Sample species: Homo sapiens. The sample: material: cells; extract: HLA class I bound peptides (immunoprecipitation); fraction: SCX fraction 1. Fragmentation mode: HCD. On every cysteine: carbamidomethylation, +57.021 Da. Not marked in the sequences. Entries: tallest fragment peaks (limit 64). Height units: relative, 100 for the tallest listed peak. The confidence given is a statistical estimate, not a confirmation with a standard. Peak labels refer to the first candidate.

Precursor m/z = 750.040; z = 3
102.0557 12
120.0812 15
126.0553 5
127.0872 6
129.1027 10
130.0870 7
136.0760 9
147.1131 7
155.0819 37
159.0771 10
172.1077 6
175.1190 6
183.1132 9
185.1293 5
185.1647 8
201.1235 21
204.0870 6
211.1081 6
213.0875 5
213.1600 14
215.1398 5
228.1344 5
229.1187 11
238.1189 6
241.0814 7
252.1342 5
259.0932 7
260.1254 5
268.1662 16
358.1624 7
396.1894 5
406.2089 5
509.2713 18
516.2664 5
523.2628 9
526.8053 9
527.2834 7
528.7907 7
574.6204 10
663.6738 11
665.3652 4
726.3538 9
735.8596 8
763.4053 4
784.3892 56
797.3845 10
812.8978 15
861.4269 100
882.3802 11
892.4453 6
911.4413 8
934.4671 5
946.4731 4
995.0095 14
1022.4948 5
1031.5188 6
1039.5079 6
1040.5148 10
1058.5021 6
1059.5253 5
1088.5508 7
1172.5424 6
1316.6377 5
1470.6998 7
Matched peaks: 147.1131 [y1+ +K], 509.2713 [y5+], 665.3652 [y6+ +R], 934.4671 [y9+ +PGD], 1031.5188 [y10+ +P], 516.2664 [y10++], 1088.5508 [y11+ +G], 1316.6377 [y13+ +PM], 1470.6998 [y15+ +PG], 735.8596 [y15++], 784.3892 [y16++ +P], 812.8978 [y17++ +G], 861.4269 [y18++ +P], 946.4731 [y20++ +GL], 995.0095 [y21++ +P], 663.6738 [y21+++], 159.0771 [b2+ +TG], 260.1254 [b3+ +T], 527.2834 [b6+ +PGL], 129.1027 [y1-H2O+], 130.0870 [y1-NH3+], 396.1894 [b5-H2O+], 127.0872 [int. PG-CO], 155.0819 [int. PG], 252.1342 [int. PGP], 268.1662 [int. PGL], 406.2089 [int. PGPPG], 523.2628 [int. PPGDR], 120.0812 [F immonium]
Peptide matches:
  TGTPGLPGPPGPMGPPGDRGFTGK - firm, 99%
Formula: C99H154N28O30S | Intensity explained: 60% | Protein match: Collagen alpha-1(XII) chain (COL12A1, Q99715) | Protein's organism: Homo sapiens | Order taken from the database: T1-G2, G5-L6, P10-G11, P12-M13, P16-D18, G20-G23